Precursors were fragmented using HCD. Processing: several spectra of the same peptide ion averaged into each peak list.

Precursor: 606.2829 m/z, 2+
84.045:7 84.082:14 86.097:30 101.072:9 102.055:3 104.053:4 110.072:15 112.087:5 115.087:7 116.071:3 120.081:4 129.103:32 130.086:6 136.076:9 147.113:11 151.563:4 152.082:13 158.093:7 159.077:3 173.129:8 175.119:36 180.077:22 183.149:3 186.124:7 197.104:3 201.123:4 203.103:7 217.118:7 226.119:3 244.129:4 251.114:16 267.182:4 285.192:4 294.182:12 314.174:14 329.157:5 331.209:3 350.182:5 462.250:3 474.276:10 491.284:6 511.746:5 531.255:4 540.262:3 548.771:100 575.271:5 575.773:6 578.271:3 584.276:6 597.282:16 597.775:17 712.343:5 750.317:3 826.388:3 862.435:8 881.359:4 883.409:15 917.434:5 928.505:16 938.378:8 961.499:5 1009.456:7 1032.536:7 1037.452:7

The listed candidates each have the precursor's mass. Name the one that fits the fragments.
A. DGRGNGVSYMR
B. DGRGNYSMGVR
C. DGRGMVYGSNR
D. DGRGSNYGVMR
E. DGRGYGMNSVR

It's B: DGRGNYSMGVR. Match counts for b and y ions: 7 for A, 12 for B, 6 for C, 8 for D and 7 for E.

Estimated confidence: very strong, 99%
Labelled peaks: 104.053 immonium M, 112.087 immonium R-NH3, 136.076 immonium Y, 158.093 y1-NH3, 175.119 y1, 329.157 b3, 331.209 y3, 462.250 y4, 511.746 y9-NH3^2, 540.262 y10-NH3^2, 548.771 y10^2, 597.282 p-H2O^2, 597.775 p-NH3^2, 712.343 y6, 750.317 b7, 826.388 y7, 881.359 b8, 883.409 y8, 938.378 b9, 1009.456 a10, 1037.452 b10